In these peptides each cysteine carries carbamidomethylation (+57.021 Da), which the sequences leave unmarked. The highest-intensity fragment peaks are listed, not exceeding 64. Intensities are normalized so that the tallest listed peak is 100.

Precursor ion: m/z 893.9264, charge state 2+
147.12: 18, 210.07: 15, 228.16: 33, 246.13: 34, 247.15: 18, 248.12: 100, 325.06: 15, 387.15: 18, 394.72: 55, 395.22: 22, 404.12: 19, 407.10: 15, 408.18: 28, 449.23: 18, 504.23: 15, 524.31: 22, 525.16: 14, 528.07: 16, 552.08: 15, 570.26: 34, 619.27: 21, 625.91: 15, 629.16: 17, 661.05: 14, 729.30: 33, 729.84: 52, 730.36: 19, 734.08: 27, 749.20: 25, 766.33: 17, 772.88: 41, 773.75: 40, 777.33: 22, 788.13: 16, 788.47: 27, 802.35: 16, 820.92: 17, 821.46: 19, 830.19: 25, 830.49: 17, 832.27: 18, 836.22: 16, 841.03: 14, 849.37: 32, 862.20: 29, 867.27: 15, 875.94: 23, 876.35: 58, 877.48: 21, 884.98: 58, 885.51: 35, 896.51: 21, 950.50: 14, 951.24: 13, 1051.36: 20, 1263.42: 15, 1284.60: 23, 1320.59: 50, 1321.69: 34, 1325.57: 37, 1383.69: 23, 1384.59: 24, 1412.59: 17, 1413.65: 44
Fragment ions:
147.12  y1 +K
404.12  y3 +QE
1263.42  y11
1320.59  y12 +G
661.05  y12++
729.84  y13++ +H
772.88  y14++ +S
524.31  b5
1284.60  b12
1383.69  b13 +V
820.92  b15++ +QE
387.15  y3-NH3
449.23  b4-H2O
884.98  p-H2O++
1321.69  y12 M+1
1384.59  b13 M+1
Possible identities: {"LESHGSSEESLQVQEK": "90%"}
Modifications: none; Mass error: +0.1 ppm; Matched intensity: 27%; Backbone bonds with an ion: 7 of 15; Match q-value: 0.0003; Taxon: Mus musculus

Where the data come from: The sample was prepared from Mus musculus. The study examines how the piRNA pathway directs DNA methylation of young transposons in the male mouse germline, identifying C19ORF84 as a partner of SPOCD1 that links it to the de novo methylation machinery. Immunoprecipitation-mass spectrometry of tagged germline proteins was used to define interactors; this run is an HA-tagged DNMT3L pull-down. The proteins were cleaved with trypsin. Acquisition: HCD on Orbitrap Fusion Lumos. The fragment scans are low resolution (about ±0.5 m/z).